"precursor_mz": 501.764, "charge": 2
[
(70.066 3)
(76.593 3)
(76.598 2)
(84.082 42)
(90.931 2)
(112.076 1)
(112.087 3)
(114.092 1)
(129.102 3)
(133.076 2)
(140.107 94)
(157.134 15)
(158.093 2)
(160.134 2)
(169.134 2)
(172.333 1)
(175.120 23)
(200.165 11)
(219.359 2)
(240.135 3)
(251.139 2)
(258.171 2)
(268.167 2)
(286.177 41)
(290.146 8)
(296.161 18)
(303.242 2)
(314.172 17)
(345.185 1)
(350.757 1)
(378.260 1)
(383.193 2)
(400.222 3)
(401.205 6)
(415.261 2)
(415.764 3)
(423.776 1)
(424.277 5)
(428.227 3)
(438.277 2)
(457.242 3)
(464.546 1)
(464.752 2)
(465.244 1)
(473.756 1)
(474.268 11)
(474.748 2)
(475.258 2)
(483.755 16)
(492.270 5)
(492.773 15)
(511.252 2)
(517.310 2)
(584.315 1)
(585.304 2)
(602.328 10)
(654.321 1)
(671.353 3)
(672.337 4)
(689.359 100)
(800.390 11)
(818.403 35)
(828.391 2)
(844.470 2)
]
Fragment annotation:
  175.12 y1
  290.15 y2
  474.27 y3
  602.33 y4
  689.36 y5
  345.19 y5++
  818.40 y6
  314.17 b2
  401.21 b3
  158.09 y1-NH3
  457.24 y3-NH3
  584.32 y4-H2O
  585.30 y4-NH3
  671.35 y5-H2O
  672.34 y5-NH3
  800.39 y6-H2O
  296.16 b2-H2O
  383.19 b3-H2O
  511.25 b4-H2O
  157.13 a1
  286.18 a2
  400.22 internal SQK(+56.03)
  112.09 immonium R-NH3
First choice: K(+56.03)ESQK(+56.03)DR
Match probability: 85%
Alternative assignments: (+56.03)-KESQK(+56.03)DR (5%)
The fragments leave the site open.
Molecular formula: C41H71N13O16
Calculated mass: 1001.5142 Da
Bonds covered: 6 of 6
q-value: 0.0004
Neutral mass: 1001.513 Da

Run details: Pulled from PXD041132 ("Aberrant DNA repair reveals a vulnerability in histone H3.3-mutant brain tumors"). Sample: Homo sapiens. The sample: strain: U2OS; material: cells (histone gel bands from total extract). Protease for the digest: trypsin. Acquisition: HCD on Q Exactive HF.